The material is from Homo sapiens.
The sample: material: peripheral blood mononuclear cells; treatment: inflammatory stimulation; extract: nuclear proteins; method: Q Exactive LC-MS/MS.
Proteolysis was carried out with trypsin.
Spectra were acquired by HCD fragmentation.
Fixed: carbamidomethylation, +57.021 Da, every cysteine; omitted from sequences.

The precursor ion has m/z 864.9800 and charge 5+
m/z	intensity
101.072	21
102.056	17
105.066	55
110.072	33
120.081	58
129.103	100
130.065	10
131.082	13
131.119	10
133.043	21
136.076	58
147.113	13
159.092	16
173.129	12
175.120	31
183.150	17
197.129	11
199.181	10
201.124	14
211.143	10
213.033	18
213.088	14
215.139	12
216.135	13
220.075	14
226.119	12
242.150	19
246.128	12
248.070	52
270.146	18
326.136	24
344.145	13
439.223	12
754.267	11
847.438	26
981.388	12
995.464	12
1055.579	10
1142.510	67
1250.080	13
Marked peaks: 175.120 = y1, 1142.510 = y17 2+, 1250.080 = y19 2+, 248.070 = b2, 220.075 = a2, 101.072 = imm. Q, 102.056 = imm. E, 110.072 = imm. H, 120.081 = imm. F, 133.043 = imm. C(cam), 136.076 = imm. Y, 159.092 = imm. W
Interpretation: SCLQWFHEACTQCLSKPLLYGDRFYEFECCVCR selected as M+1
Match confidence: 0.60
Also possible: none in contention
Precursor neutral mass: 4319.864 Da (M+1 peak)